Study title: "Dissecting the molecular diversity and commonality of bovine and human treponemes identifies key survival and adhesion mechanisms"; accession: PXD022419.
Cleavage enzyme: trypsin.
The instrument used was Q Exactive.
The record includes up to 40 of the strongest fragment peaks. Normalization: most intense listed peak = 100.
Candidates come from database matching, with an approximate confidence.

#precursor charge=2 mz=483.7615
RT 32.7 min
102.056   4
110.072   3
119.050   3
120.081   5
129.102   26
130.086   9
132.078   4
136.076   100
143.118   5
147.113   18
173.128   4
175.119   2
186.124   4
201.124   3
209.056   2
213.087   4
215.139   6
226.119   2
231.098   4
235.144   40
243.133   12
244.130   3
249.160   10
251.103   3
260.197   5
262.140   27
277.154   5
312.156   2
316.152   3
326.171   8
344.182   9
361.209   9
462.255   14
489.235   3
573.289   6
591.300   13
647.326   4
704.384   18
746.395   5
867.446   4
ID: VYIETVDK, confident, 99%
Modifications: none
Molecular formula: C44H71N9O15
Monoisotopic mass: 965.5070 Da
Intensity explained: 85%
Bond coverage: 7 of 7
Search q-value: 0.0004
What each peak is: [(147.113, "y1"), (262.140, "y2"), (361.209, "y3"), (462.255, "y4"), (591.300, "y5"), (704.384, "y6"), (867.446, "y7"), (129.102, "y1-H2O"), (130.086, "y1-NH3"), (244.130, "y2-H2O"), (344.182, "y3-NH3"), (573.289, "y5-H2O"), (235.144, "a2"), (173.128, "internal-TV-CO"), (201.124, "internal-TV"), (213.087, "internal-ET-H2O"), (215.139, "internal-IE-CO"), (231.098, "internal-ET"), (243.133, "internal-IE"), (249.160, "internal-YI-CO"), (277.154, "internal-YI"), (316.152, "internal-TVD"), (102.056, "immonium E"), (136.076, "immonium Y")]